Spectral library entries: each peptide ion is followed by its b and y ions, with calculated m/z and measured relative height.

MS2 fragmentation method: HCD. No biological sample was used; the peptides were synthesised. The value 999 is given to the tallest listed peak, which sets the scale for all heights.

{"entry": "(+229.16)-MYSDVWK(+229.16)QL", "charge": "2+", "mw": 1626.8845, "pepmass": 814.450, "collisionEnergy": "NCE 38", "mzs": [260.16,361.21,524.27,611.31,617.42,684.87,726.33,748.90,803.50,825.40,902.57,1011.48,1017.59,1104.63,1267.69], "intensities": [34,508,220,119,356,423,999,322,322,474,339,220,102,169,254], "ion": ["y2","b1","b2","b3","y3","b7^2","b4","b8^2","y4","b5","y5","b6","y6","y7","y8"]}

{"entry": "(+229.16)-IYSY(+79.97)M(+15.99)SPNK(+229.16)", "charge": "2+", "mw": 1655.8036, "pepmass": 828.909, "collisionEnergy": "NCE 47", "mzs": [343.25,376.28,490.32,506.32,587.37,593.35,674.40,836.38], "intensities": [999,410,110,320,480,210,110,40], "ion": ["b1","y1","y2","b2","y3","b3","y4","b4"]}

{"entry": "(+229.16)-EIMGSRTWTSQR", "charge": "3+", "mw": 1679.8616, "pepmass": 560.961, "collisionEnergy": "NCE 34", "mzs": [175.12,303.18,359.21,390.21,452.25,472.30,491.26,502.77,539.77,595.81,603.34,605.29,646.34,660.36,661.84,677.34,689.85,747.39,753.88,778.38], "intensities": [999,70,260,170,430,290,430,70,110,210,230,120,300,200,460,340,410,170,539,460], "ion": ["y1","y2","b1","y3","b6^2","b2","y4","b7^2","y9^2","b8^2","b3","y10^2","b9^2","b4","y11^2","y5","b10^2","b5","b11^2","y6"]}